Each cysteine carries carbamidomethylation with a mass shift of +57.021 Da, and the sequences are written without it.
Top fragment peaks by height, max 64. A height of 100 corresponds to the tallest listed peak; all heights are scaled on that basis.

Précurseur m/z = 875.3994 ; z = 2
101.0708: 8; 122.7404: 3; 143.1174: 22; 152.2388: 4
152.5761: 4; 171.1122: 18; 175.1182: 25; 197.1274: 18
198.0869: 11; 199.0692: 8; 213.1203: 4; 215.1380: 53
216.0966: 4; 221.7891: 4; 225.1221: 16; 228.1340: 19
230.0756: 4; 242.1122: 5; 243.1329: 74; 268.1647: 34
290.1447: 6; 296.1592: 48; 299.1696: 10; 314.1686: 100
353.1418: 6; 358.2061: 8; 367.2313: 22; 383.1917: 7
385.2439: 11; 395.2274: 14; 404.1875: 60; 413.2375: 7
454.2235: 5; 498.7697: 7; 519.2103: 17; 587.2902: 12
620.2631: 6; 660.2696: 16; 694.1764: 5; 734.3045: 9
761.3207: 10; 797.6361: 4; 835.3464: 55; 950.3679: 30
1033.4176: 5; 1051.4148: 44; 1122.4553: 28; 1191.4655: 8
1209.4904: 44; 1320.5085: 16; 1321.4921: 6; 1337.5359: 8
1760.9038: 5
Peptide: ELAVQSATDTNTDNDR (99%)
PTMs: none
Theoretical neutral mass: 1748.7813 Da
Explained intensity: 82%
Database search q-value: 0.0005
Assigned peaks:
mz,ion
101.0708,immonium Q
143.1174,internal-AV-CO
171.1122,internal-AV
175.1182,y1+
198.0869,internal-QS-H2O
215.1380,a2+
216.0966,internal-QS
225.1221,b2-H2O+
228.1340,internal-VQ
230.0756,internal-DN
243.1329,b2+
290.1447,y2+
296.1592,b3-H2O+
299.1696,internal-AVQ
314.1686,b3+
385.2439,a4+
395.2274,b4-H2O+
404.1875,y3+
413.2375,b4+
519.2103,y4+
620.2631,y5+
660.2696,y12-H2O++
734.3045,y6+
835.3464,y7+
950.3679,y8+
1033.4176,y9-H2O+
1051.4148,y9+
1122.4553,y10+
1191.4655,y11-H2O+
1209.4904,y11+
1320.5085,y12-NH3+
1337.5359,y12+

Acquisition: Cleavage enzyme: trypsin. Mass spectrometer: Q Exactive. Fragment peaks have been charge-reduced to 1+ wherever their charge could be determined.